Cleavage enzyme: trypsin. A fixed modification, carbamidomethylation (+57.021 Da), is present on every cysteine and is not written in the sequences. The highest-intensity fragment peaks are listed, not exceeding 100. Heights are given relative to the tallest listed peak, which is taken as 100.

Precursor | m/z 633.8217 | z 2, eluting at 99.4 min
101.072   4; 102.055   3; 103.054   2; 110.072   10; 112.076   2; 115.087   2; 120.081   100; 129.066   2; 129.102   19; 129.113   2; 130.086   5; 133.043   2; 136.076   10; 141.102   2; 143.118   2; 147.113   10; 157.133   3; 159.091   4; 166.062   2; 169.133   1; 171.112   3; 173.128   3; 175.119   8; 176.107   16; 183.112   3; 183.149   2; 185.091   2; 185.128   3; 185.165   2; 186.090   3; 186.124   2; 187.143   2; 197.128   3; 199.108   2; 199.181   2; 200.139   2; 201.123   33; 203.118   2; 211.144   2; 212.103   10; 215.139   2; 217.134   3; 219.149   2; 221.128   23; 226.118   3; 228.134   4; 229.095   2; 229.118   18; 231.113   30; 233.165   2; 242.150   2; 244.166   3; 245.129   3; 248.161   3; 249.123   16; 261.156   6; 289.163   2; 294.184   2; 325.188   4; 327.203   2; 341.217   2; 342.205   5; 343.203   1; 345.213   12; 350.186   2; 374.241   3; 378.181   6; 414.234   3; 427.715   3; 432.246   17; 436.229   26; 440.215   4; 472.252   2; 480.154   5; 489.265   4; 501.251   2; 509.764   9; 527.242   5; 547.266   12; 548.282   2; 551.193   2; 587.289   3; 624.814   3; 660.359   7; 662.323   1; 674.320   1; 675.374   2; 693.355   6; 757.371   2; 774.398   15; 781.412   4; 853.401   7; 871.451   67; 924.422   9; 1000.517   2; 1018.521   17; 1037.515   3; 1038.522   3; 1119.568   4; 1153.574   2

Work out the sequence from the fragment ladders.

At charge 2+, a precursor m/z of 633.8217 gives a neutral mass of 1265.629 Da.

y series, C-terminal end first, starting from the mass of water plus a proton (19.018):
y1 147.113: +128.095 = K
y2 248.161: +101.048 = T
y3 345.213: +97.052 = P
y4 432.246: +87.033 = S
y5 547.266: +115.020 = D
y6 660.359: +113.093 = L/I
y7 774.398: +114.039 = N
y8 871.451: +97.053 = P
y9 1018.521: +147.070 = F
y10 1119.568: +101.047 = T
Delta mass, final y ion to intact peptide (MH+): 147.07 = F

Matched to FTFPNIDSPTK, 1265.629 Da calc. Telling L from I takes more than these masses.

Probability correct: 99%
Interpreted peaks: 120.08 = immonium F, 129.10 = y1-H2O, 130.09 = y1-NH3, 147.11 = y1, 171.11 = PT-CO internal, 185.09 = SP internal, 199.11 = PT internal, 200.14 = NI-CO internal, 201.12 = ID-CO internal, 212.10 = PN internal, 217.13 = FP-CO internal, 221.13 = a2, 228.13 = NI internal, 229.12 = ID internal, 231.11 = b2-H2O, 245.13 = FP internal, 248.16 = y2, 249.12 = b2, 325.19 = PNI internal, 327.20 = y3-H2O, 345.21 = y3, 378.18 = b3-H2O, 414.23 = y4-H2O, 427.72 = y8-NH3 2+, 432.25 = y4, 436.23 = y8 2+, 440.22 = PNID internal, 472.25 = FPNI internal, 501.25 = y9-NH3 2+, 509.76 = y9 2+, 527.24 = PNIDS internal, 547.27 = y5, 624.81 = precursor-H2O 2+, 660.36 = y6, 757.37 = y7-NH3, 774.40 = y7, 871.45 = y8, 1000.52 = y9-H2O, 1018.52 = y9, 1119.57 = y10